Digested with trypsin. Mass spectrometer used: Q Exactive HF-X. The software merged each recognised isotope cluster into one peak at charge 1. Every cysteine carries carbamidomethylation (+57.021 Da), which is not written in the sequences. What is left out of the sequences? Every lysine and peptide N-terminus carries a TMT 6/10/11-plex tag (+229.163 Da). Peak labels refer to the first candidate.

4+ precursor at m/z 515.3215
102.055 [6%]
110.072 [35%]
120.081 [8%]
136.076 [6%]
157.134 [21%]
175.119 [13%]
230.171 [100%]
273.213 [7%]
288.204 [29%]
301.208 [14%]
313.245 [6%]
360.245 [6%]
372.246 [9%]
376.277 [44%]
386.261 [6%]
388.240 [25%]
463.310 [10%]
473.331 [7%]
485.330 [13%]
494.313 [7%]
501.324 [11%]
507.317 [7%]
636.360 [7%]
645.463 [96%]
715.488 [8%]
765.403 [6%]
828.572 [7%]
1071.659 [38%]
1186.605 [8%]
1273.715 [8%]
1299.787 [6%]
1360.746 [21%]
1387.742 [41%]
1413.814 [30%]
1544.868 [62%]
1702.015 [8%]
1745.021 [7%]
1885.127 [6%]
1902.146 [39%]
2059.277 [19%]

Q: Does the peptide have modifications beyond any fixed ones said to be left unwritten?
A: None.

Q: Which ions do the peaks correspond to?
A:
| m/z | ion |
|---|---|
| 376.277 | y_1 |
| 645.463 | y_3 |
| 494.313 | y_6++ |
| 715.488 | b_2 |
| 828.572 | b_3 |
| 1071.659 | b_5 |
| 1413.814 | b_8 |
| 230.171 | cleaved tag |

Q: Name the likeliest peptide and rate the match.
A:
1. QKLQDLNDLRK (high, 99%)

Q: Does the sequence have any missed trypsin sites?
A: 2; cleavage was missed after K2 and R10.